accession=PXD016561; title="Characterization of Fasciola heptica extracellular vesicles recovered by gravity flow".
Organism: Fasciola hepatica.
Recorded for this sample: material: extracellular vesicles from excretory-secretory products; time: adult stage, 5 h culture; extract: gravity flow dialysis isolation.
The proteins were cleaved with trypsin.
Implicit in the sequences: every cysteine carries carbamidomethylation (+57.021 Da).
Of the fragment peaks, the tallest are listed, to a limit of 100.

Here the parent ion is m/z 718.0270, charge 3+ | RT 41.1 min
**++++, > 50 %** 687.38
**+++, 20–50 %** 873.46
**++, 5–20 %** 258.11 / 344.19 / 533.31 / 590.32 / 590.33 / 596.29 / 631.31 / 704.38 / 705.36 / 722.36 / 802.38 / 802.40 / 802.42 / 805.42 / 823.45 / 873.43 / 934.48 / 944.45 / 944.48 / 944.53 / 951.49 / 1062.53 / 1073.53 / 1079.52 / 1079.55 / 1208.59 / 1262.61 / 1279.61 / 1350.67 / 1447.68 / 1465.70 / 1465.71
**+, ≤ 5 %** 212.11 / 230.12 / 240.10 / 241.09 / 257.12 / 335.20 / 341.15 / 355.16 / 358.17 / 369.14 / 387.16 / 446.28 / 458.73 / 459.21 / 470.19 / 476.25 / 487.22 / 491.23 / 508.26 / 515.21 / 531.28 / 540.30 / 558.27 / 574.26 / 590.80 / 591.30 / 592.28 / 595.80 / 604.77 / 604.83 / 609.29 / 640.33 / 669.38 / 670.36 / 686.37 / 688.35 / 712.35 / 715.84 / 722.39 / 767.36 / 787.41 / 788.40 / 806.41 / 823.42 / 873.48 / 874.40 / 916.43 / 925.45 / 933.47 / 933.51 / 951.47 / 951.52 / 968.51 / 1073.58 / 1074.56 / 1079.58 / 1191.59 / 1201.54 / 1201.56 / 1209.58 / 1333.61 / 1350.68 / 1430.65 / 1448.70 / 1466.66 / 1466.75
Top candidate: QLEHTITQQEAADPGSATVR (near certain, 99%)
Molecular formula: C89H146N28O34 | Monoisotopic mass: 2151.0556 Da | Protein: S-syntaxin (D915_005119, A0A4E0R5H0) | Protein positions: 102-121 | Organism: Fasciola hepatica
Annotated peaks:
230.12  internal-TQ
240.10  internal-QE-H2O
258.11  internal-QE
344.19  y7 2+
358.17  internal-TQQ
476.25  b8 2+
491.23  b4-NH3
508.26  b4
531.28  b9-H2O 2+
533.31  y5
590.33  y6
591.30  b5-H2O
592.28  b5-NH3
595.80  b10-H2O 2+
596.29  b10-NH3 2+
609.29  b5
631.31  b11-H2O 2+
670.36  y7-NH3
687.38  y7
704.38  b6-H2O
705.36  b6-NH3
712.35  prec-NH3 3+
715.84  y14 2+
722.39  b6
802.40  y8
805.42  b7-H2O
806.41  b7-NH3
823.42  b7
873.46  y9
933.47  b8-H2O
944.48  y10
951.49  b8
1062.53  b9-NH3
1073.53  y11
1079.55  b9
1201.56  y12
1208.59  b10
1262.61  b11-NH3
1279.61  b11
1350.67  b12
1447.68  b13-H2O
1465.70  b13